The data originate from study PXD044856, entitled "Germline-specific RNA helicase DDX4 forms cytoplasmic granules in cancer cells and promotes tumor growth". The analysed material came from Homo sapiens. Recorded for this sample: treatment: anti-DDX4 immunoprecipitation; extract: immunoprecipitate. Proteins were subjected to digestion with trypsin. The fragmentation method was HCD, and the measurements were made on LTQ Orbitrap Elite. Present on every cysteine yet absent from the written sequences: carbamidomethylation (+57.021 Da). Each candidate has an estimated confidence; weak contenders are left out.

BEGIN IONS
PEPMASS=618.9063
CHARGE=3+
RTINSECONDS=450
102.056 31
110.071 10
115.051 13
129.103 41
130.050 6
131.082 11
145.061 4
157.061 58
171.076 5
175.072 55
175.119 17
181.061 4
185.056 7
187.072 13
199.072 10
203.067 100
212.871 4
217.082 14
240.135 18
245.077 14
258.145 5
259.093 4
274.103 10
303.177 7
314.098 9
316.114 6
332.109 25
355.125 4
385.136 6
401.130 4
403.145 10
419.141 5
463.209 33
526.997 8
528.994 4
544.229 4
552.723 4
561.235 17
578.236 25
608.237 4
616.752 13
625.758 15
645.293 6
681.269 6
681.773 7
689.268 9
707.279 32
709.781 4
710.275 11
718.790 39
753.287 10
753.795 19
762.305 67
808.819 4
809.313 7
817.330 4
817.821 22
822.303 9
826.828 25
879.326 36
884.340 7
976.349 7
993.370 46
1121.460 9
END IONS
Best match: SDESGEEKNGDEDCQR
Certainty: high
Modified residues: only the fixed ones
Molecular formula: C68H107N23O36S
Error: +0.0 ppm
Bonds covered: 14 of 15
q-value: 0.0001
Protein: La-related protein 1 (LARP1, Q6PKG0)
Position in protein: 225-240
Species: Homo sapiens
Residues the ladder does not order: G5-E6
Assigned peaks:
  102.056 Imm-E
  145.061 int(SG)
  175.072 a2
  175.119 y1
  185.056 b2-H2O
  187.072 int(GE)
  199.072 int(ES-H2O)
  203.067 b2
  217.082 int(ES)
  240.135 int(EK-H2O)
  245.077 int(DE)
  258.145 int(EK)
  259.093 int(EE)
  274.103 int(ESG)
  303.177 y2
  314.098 b3-H2O
  316.114 int(GEE)
  332.109 b3
  401.130 b4-H2O
  403.145 y6-NH3++
  419.141 b4
  463.209 y3
  552.723 y9-NH3++
  561.235 y9++
  578.236 y4
  616.752 y10-H2O++
  625.758 y10++
  681.269 y11-H2O++
  681.773 y11-H2O++ isotope
  689.268 y5-H2O
  707.279 y5
  709.781 y12-H2O++
  710.275 y12-NH3++
  718.790 y12++
  753.795 y13-NH3++
  762.305 y13++
  817.821 y14-H2O++
  822.303 y6
  826.828 y14++
  879.326 y7
  884.340 y15++
  976.349 y8-NH3
  993.370 y8
  1121.460 y9